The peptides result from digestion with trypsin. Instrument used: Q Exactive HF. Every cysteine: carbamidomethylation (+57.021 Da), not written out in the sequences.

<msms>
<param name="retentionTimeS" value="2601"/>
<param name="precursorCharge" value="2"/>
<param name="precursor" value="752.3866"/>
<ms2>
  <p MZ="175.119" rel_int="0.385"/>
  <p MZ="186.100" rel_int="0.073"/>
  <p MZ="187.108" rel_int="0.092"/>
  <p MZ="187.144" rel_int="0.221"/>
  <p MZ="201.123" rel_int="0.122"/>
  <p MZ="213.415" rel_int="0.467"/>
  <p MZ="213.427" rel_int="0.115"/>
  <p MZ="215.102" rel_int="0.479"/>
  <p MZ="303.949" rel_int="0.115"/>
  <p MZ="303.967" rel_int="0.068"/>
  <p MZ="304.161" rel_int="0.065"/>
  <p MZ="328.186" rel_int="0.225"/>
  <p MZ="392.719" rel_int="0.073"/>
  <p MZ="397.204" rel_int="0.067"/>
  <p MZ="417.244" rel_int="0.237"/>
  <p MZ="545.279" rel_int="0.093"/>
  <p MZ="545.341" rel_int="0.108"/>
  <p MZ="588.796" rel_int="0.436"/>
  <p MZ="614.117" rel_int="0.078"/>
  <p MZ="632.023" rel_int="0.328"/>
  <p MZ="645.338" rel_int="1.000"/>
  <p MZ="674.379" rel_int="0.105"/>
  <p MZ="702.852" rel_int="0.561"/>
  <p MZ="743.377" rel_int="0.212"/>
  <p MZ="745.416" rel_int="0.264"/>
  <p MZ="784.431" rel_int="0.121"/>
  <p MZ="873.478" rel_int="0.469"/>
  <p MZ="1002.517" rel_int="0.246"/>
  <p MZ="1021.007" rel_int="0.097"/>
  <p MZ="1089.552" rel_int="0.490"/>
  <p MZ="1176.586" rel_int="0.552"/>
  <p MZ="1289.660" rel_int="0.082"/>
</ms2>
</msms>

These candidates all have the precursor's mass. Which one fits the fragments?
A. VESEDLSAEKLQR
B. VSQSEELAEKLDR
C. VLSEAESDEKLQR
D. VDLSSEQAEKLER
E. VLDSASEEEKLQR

D. Ion types: b and y; matched: 2 for A, 3 for B, 2 for C, 17 for D and 7 for E.

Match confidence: 0.99
Peak labels:
m/z 175.12: y1
m/z 304.16: y2
m/z 417.24: y3
m/z 545.34: y4
m/z 674.38: y5
m/z 745.42: y6
m/z 873.48: y7
m/z 1002.52: y8
m/z 1089.55: y9
m/z 545.28: y9++
m/z 1176.59: y10
m/z 588.80: y10++
m/z 1289.66: y11
m/z 645.34: y11++
m/z 702.85: y12++
m/z 215.10: b2
m/z 328.19: b3
m/z 397.20: b4-H2O
m/z 187.11: a2
m/z 743.38: precursor-H2O++
m/z 201.12: internal-LS